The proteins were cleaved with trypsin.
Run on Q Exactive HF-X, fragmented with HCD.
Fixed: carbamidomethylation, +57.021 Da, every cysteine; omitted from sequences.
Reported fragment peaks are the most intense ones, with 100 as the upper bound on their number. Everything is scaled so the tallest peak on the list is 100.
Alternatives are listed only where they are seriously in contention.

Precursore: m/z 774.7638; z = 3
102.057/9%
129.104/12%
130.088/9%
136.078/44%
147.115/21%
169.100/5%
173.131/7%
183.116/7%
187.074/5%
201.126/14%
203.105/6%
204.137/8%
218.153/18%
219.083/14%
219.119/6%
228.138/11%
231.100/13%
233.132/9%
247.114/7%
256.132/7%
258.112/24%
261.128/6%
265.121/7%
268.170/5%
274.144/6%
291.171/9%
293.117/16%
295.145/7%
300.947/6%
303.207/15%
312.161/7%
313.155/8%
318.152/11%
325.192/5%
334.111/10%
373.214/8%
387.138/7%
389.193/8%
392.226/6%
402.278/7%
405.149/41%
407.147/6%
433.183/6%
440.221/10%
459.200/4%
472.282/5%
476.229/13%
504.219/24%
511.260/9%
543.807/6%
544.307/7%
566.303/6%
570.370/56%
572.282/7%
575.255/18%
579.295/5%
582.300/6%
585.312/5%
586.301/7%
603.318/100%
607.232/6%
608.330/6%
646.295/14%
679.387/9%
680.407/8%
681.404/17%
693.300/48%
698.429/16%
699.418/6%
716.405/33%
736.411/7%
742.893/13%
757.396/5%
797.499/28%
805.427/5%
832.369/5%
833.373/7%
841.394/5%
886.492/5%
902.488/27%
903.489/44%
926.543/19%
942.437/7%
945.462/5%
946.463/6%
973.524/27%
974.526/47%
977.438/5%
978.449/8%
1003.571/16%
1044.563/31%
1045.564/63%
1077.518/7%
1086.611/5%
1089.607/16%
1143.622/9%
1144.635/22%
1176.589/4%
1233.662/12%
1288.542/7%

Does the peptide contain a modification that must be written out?
No modifications to list.

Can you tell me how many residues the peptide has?
It has 22 residues.

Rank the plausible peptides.
* VTEVHLGPAVTEYEVQPAVGVK (0.99)

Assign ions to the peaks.
102.057 is immonium E | 129.104 is y1-H2O | 130.088 is y1-NH3 | 136.078 is immonium Y | 147.115 is y1 | 173.131 is a2 | 183.116 is b2-H2O | 201.126 is b2 | 228.138 is int(AVG) | 268.170 is int(LGP) | 303.207 is y3 | 312.161 is b3-H2O | 325.192 is int(VQP) | 402.278 is y4 | 543.807 is b11-H2O²⁺ | 544.307 is b11-H2O²⁺ M+1 | 566.303 is b5 | 570.370 is y6 | 608.330 is b12-H2O²⁺ | 679.387 is b6 | 681.404 is y7-NH3 | 698.429 is y7 | 736.411 is b7 | 797.499 is y8 | 886.492 is b9-H2O | 926.543 is y9 | 1003.571 is b10 | 1086.611 is b11-H2O | 1089.607 is y10 | 1233.662 is b12
Probable co-eluting peptide: ADAM(ox)VAAWLPNTSGK [z=2] - 187.074 is b2 | 204.137 is y2 | 258.112 is b3 | 291.171 is y3 | 405.149 is b4 | 504.219 is b5 | 575.255 is b6 | 603.318 is y6 | 646.295 is b7 | 716.405 is y7 | 902.488 is y8 | 945.462 is b9 | 973.524 is y9 | 1044.563 is y10